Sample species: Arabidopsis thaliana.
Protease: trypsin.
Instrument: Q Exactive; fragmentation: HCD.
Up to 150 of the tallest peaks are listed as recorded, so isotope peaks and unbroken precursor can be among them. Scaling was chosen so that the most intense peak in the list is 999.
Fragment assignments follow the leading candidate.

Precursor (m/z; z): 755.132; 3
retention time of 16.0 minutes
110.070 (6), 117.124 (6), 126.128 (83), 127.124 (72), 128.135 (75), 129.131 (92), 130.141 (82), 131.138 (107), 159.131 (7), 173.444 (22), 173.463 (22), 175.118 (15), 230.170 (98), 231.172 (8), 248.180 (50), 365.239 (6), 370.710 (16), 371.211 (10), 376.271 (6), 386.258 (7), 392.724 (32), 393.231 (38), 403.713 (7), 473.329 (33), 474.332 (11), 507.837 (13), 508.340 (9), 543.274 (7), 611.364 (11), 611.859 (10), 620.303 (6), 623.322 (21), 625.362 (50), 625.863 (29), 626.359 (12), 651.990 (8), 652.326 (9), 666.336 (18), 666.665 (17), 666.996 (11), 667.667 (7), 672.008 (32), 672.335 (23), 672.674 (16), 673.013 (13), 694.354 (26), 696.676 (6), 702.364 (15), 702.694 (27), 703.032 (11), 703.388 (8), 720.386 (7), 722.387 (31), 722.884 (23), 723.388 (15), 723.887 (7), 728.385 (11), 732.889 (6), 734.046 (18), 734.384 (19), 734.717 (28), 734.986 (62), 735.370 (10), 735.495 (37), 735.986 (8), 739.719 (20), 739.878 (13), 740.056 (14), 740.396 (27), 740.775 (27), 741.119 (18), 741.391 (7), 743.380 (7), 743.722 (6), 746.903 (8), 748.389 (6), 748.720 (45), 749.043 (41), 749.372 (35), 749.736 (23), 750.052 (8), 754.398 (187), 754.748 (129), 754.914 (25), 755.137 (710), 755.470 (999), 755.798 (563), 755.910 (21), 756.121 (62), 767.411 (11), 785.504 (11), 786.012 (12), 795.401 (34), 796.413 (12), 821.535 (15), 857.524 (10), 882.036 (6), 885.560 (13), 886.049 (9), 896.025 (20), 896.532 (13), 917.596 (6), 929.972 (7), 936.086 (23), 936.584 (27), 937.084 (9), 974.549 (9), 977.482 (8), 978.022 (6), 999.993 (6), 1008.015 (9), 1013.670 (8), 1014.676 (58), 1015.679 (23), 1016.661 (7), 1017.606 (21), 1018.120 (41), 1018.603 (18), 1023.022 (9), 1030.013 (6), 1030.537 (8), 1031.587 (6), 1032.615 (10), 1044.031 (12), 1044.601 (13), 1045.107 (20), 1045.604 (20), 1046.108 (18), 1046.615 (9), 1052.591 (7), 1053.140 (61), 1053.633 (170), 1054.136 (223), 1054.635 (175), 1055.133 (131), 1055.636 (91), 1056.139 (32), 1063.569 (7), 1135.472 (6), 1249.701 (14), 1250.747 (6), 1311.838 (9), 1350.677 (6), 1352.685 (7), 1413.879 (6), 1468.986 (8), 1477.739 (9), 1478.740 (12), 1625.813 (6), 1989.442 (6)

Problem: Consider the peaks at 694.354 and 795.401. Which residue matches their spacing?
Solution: They sit 101.047 apart, and that matches threonine (T) (residue mass 101.048).

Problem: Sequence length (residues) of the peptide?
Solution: Length: 12 residues.

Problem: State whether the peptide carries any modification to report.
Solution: Yes, the peptide has a TMT 6/10/11-plex tag on the N-terminus, a TMT 6/10/11-plex tag on K7, a TMT 6/10/11-plex tag on K10 and a TMT 6/10/11-plex tag on K12.

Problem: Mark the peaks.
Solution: y1 (376.271) | y2 (473.329) | y4 (917.596) | y5 (1014.676) | y5++ (507.837) | y7 (1468.986) | y7++ (734.986) | y8++ (785.504) | y10++ (885.560) | y11++ (936.086) | b1 (393.231) | b3 (623.322) | b4 (694.354) | b5 (795.401) | b7 (1249.701) | b7++ (625.362) | b10++ (896.025) | a1 (365.239) | a5 (767.411) | tag ion (230.170) | reporter ion (126.128) | reporter ion (127.124) | reporter ion (128.135) | reporter ion (129.131) | reporter ion (130.141) | reporter ion (131.138) | tag ion iso1 (231.172) | y2 iso1 (474.332) | y5++ iso1 (508.340) | b7++ iso1 (625.863) | b7++ iso2 (626.359) | y8++ iso1 (786.012) | b10++ iso1 (896.532) | y11++ iso1 (936.584) | y11++ iso2 (937.084) | y5 iso1 (1015.679)

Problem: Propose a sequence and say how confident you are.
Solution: [TMT6plex]-YTEATPK[TMT6plex]PSK[TMT6plex]PK[TMT6plex]
How sure: high

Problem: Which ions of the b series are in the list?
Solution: b1, b3, b4, b5, b7 and b10.

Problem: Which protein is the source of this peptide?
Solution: Transmembrane protein (AXX17_At3g50660, A0A178VDT3), residues 107 to 118 (shared; other genes: 3).

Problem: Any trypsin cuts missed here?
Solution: No missed cleavages.

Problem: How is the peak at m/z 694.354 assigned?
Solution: m/z 694.354: b4, the first 4 residues (YTEA), charge 1+.